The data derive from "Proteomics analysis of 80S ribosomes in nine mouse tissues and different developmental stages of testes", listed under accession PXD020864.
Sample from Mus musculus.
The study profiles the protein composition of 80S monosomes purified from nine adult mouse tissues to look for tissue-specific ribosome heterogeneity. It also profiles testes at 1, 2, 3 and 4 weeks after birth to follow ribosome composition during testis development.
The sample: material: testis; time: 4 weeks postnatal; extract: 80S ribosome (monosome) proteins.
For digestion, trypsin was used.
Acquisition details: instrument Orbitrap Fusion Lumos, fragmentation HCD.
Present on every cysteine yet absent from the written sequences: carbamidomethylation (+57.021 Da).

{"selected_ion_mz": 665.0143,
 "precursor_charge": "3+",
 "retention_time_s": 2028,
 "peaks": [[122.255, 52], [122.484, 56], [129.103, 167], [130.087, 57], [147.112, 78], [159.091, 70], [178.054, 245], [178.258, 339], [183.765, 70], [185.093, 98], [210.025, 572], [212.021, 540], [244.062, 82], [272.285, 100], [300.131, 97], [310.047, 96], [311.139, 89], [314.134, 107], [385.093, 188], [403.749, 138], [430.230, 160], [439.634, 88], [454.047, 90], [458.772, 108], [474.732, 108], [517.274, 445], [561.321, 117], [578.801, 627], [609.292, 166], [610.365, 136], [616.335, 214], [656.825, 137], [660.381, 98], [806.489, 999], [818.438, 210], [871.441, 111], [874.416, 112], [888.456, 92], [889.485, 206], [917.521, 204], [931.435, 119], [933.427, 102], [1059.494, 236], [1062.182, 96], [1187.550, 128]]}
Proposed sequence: KDSVWGSGGGQQPVNHLVK (fairly high, 90%)
Monoisotopic mass: 1992.0177 Da | Source protein: Programmed cell death protein 4 (Pdcd4, Q61823) | Residues whose order the peaks leave open: K1-V4, W5-G9, P13-V14, N15-V18
Marked peaks: {"806.489": "y7", "1059.494": "b11", "917.521": "y8-NH3", "129.103": "y1-H2O", "430.230": "b4", "403.749": "y7++", "610.365": "y5", "1187.550": "b12", "931.435": "b10", "874.416": "b9", "314.134": "b3-NH3", "660.381": "internal-PVNHLV", "300.131": "internal-GGGQ", "147.112": "y1", "159.091": "imm(W)", "130.087": "y1-NH3"}